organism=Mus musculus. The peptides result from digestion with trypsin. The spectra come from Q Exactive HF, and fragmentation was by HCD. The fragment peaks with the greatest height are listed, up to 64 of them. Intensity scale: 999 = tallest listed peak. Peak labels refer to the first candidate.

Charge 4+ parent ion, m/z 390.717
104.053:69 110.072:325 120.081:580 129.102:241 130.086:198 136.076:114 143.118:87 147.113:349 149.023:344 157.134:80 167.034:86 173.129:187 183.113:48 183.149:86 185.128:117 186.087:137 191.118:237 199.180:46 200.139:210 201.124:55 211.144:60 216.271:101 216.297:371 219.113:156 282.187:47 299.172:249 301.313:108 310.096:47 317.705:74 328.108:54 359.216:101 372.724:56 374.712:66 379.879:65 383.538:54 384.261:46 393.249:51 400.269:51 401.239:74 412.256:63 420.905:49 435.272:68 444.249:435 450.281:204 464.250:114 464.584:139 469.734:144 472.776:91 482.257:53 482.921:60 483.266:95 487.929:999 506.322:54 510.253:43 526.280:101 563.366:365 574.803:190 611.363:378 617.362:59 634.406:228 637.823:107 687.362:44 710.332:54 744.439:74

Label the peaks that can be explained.
147.113 y1 +K, 400.269 y3 +PR, 611.363 y5 +PN, 374.712 y6²⁺ +H, 469.734 y8²⁺ +CS, 526.280 y9²⁺ +L, 574.803 y10²⁺ +P, 383.538 y10³⁺, 482.921 y13³⁺ +ANL, 185.128 b2 +IA, 299.172 b3 +N, 412.256 b4 +L, 129.102 y1-H2O, 130.086 y1-NH3, 157.134 a2, 384.261 a4, 310.096 CSH-H2O internal, 328.108 CSH internal, 110.072 imm H

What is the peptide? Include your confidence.
IANLPLCSHPNPRK
Probability correct: 99%